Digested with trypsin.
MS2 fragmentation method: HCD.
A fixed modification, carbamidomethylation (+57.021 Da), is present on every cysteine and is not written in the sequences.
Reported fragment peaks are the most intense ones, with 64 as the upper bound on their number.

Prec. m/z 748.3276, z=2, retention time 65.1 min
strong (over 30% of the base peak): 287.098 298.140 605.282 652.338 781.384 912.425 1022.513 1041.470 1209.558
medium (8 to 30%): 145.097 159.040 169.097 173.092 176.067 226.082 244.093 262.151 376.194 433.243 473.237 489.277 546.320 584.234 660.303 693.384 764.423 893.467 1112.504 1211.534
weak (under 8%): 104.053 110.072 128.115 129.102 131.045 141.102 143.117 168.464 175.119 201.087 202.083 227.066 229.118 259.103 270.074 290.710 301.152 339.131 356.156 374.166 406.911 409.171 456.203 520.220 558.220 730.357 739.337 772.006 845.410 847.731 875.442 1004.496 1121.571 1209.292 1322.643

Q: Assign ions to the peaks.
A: [(1209.558, "y10"), (605.282, "y10++"), (912.425, "y7"), (298.140, "int. PAE"), (1041.470, "y8"), (652.338, "y5"), (781.384, "y6"), (287.098, "b2"), (1112.504, "y9"), (660.303, "y11-H2O++"), (159.040, "b1"), (489.277, "y4"), (169.097, "int. PA"), (376.194, "y3"), (262.151, "y2"), (173.092, "int. AE-CO"), (584.234, "b5"), (175.119, "y1"), (202.083, "int. NS"), (356.156, "a3"), (558.220, "int. PAEME"), (270.074, "b2-NH3"), (141.102, "int. PA-CO"), (201.087, "int. AE"), (104.053, "imm. M"), (259.103, "a2"), (131.045, "a1")]

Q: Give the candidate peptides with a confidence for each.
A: (+43.01)-DQPAEMEYLNSR
Match probability: 99%

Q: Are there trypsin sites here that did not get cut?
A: No.

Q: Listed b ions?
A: b1, b2 and b5.

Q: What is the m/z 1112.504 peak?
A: m/z 1112.504 is due to y9, that is, the last 9 residues (AEMEYLNSR), charge 1+.

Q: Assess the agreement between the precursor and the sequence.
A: The error is -0.2 ppm, given a calculated m/z of 748.3277.